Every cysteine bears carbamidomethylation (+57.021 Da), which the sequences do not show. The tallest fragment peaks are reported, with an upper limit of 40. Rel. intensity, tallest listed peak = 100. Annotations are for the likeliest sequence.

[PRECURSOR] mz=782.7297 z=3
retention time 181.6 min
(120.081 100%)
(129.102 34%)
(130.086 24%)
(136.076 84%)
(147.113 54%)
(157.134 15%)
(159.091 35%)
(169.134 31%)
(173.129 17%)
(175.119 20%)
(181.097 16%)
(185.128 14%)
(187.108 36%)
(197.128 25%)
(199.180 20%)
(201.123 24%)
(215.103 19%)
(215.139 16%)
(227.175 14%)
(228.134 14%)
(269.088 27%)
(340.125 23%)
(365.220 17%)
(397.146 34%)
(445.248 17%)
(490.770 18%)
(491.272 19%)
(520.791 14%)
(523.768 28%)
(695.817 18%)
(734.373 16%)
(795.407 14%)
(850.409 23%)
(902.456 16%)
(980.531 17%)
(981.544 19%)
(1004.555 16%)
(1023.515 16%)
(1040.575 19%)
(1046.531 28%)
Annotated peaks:
147.113,y(1)
850.409,y(8)
1046.531,y(10)
523.768,y(10)(2+)
129.102,y(1)-H2O
130.086,y(1)-NH3
Plausible peptides:
  STAPVM(ox)DLLGLDAPVACSIANSK, possible
Neutral mass: 2345.167 Da

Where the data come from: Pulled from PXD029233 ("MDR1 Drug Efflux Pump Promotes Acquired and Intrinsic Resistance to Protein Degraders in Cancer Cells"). Sample: Homo sapiens. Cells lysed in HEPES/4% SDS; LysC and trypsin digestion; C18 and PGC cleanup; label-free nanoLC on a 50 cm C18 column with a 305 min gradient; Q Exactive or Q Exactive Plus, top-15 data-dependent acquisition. Experimental condition: strain: SUM159; material: cancer cells; resistance: MZ1-resistant; extract: total proteome. Proteins were subjected to digestion with trypsin. Fragmentation method: HCD.